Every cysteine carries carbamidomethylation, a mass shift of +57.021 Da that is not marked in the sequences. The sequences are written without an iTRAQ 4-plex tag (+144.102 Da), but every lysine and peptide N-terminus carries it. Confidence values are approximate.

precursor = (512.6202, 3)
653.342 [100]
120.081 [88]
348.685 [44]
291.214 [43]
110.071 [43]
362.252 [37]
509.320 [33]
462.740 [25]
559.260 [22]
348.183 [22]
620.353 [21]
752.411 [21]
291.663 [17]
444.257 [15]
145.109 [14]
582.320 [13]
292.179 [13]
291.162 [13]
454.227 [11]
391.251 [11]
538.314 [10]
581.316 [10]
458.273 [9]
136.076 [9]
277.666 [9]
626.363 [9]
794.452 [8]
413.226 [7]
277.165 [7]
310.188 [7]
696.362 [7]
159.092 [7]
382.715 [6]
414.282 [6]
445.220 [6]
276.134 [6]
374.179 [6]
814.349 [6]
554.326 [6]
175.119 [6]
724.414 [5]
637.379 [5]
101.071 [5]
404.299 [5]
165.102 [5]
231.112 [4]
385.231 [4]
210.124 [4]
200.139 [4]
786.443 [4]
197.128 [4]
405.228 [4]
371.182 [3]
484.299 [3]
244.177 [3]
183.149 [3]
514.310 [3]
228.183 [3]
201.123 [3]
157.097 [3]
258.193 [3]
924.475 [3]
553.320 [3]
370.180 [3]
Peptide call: FVFDVFQFAK - firm
Calculated mass: 1534.8428 Da
Explained intensity: 48%
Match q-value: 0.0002
Protein: UDP-N-acetylhexosamine pyrophosphorylase-like protein 1 (Uap1l1, Q3TW96)
Residues: 384-393
Species: Mus musculus
Identified fragments:
653.342 [100] [b4]
120.081 [88] [imm F]
348.685 [44] [n/a]
291.214 [43] [y1]
110.071 [43] [n/a]
362.252 [37] [y2]
509.320 [33] [y3]
462.740 [25] [n/a]
559.260 [22] [n/a]
348.183 [22] [n/a]
620.353 [21] [y4-NH3]
752.411 [21] [b5]
291.663 [17] [n/a]
444.257 [15] [n/a]
145.109 [14] [whole tag]
582.320 [13] [n/a]
292.179 [13] [b1]
291.162 [13] [n/a]
454.227 [11] [n/a]
391.251 [11] [n/a]
538.314 [10] [b3]
581.316 [10] [n/a]
458.273 [9] [n/a]
136.076 [9] [n/a]
277.666 [9] [n/a]
626.363 [9] [n/a]
794.452 [8] [n/a]
413.226 [7] [n/a]
277.165 [7] [n/a]
310.188 [7] [n/a]
696.362 [7] [n/a]
159.092 [7] [n/a]
382.715 [6] [n/a]
414.282 [6] [n/a]
445.220 [6] [n/a]
276.134 [6] [internal-FQ]
374.179 [6] [n/a]
814.349 [6] [n/a]
554.326 [6] [n/a]
175.119 [6] [n/a]
724.414 [5] [a5]
637.379 [5] [y4]
101.071 [5] [imm Q]
404.299 [5] [n/a]
165.102 [5] [n/a]
231.112 [4] [n/a]
385.231 [4] [n/a]
210.124 [4] [n/a]
200.139 [4] [n/a]
786.443 [4] [n/a]
197.128 [4] [n/a]
405.228 [4] [n/a]
371.182 [3] [n/a]
484.299 [3] [n/a]
244.177 [3] [n/a]
183.149 [3] [n/a]
514.310 [3] [n/a]
228.183 [3] [n/a]
201.123 [3] [n/a]
157.097 [3] [n/a]
258.193 [3] [n/a]
924.475 [3] [n/a]
553.320 [3] [n/a]
370.180 [3] [n/a]

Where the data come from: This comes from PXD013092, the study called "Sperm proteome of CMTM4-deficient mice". Source organism: Mus musculus. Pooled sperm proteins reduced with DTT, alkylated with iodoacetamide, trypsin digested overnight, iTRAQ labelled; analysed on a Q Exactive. Sample conditions: material: sperm; itraq mix: Cmtm4 knockout and wild type. Proteins were subjected to digestion with trypsin. The mass spectrometer used for acquisition was Q Exactive.